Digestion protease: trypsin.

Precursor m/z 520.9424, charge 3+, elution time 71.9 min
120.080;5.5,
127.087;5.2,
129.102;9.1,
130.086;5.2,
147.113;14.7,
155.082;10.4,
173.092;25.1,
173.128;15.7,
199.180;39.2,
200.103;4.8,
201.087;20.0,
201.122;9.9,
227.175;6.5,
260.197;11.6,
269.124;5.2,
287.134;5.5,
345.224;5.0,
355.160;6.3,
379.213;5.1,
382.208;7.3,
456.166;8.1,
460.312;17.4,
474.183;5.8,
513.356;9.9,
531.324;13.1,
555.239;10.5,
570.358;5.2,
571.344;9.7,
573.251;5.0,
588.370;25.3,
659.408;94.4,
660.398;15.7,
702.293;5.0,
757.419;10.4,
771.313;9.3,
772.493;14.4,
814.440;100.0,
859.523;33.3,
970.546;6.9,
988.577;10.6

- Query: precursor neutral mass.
  The expression (m/z − 1.00728) × 3 evaluates to 1559.805 Da.

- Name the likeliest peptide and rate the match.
  AEEGSVESIAQSLLK (confidence 99%)

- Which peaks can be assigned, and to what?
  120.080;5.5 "?",
127.087;5.2 "?",
129.102;9.1 "y1-H2O",
130.086;5.2 "y1-NH3",
147.113;14.7 "y1",
155.082;10.4 "?",
173.092;25.1 "a2",
173.128;15.7 "int SI-CO",
199.180;39.2 "int LL-CO",
200.103;4.8 "int AQ",
201.087;20.0 "b2",
201.122;9.9 "int SI",
227.175;6.5 "int LL",
260.197;11.6 "y2",
269.124;5.2 "int AQS-H2O",
287.134;5.5 "int AQS",
345.224;5.0 "?",
355.160;6.3 "?",
379.213;5.1 "?",
382.208;7.3 "?",
456.166;8.1 "?",
460.312;17.4 "y4",
474.183;5.8 "b5",
513.356;9.9 "?",
531.324;13.1 "?",
555.239;10.5 "b6-H2O",
570.358;5.2 "y5-H2O",
571.344;9.7 "y5-NH3",
573.251;5.0 "b6",
588.370;25.3 "y5",
659.408;94.4 "y6",
660.398;15.7 "?",
702.293;5.0 "b7",
757.419;10.4 "?",
771.313;9.3 "b8-H2O",
772.493;14.4 "y7",
814.440;100.0 "?",
859.523;33.3 "y8",
970.546;6.9 "?",
988.577;10.6 "?"

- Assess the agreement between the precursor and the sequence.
  The expected m/z is 520.9420, making the error +0.7 ppm.

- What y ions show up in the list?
  y1, y2, y4, y5, y6, y7 and y8.

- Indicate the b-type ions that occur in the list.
  b2, b5, b6 and b7.

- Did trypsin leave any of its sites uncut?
  None were missed.